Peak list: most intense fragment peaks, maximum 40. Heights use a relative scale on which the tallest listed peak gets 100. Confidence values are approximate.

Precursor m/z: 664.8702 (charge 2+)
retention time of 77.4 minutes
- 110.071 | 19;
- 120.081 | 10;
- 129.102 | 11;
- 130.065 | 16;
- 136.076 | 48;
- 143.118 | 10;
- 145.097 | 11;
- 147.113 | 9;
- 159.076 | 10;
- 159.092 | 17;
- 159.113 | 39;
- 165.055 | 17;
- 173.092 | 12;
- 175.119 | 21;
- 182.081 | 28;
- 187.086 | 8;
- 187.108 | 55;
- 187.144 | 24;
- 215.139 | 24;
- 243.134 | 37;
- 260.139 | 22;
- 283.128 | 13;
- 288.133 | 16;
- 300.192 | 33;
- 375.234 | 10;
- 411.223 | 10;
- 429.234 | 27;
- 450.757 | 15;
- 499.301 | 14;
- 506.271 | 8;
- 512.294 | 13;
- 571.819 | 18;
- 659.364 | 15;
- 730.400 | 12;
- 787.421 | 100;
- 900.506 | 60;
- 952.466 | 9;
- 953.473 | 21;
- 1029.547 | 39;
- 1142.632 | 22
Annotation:
175.12 y1 +R
375.23 y3 +SI
512.29 y4 +H
659.36 y5 +F
730.40 y6 +A
787.42 y7 +G
900.51 y8 +I
450.76 y8++
1029.55 y9 +E
1142.63 y10 +L
571.82 y10++
187.11 b2 +SV
300.19 b3 +L
429.23 b4 +E
506.27 y9-H2O++
411.22 b4-H2O
159.11 a2
215.14 int(LE-CO)
243.13 int(LE)
110.07 imm. H
120.08 imm. F
Match: SVLEIGAFHSIR
Conf.: near certain
Modified residues: none
Molecular formula: C60H97N17O17
Monoisotopic mass: 1327.7248 Da
Precursor mass error: +0.8 ppm
Share of listed intensity explained: 65%
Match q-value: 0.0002
Protein match: 26S proteasome regulatory complex, subunit RPN12/PSMD8 (A0A0F7SUI7)
Residues: 56-67
Measured neutral mass: 1327.726 Da
Order not shown by the fragments: S1-V2, S10-I11

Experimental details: Sample source (organism): Phaffia rhodozyma. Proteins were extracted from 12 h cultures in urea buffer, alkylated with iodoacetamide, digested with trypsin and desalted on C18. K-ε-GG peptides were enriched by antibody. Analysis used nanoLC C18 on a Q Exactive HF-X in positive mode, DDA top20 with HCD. Experimental condition: strain: CBS 6938; genotype: wild type; material: cells; time: 12 h culture; extract: K-ε-GG ubiquitin remnant peptide enrichment. The digestion used trypsin. For these measurements the instrument was Q Exactive HF-X and fragmentation was done by HCD.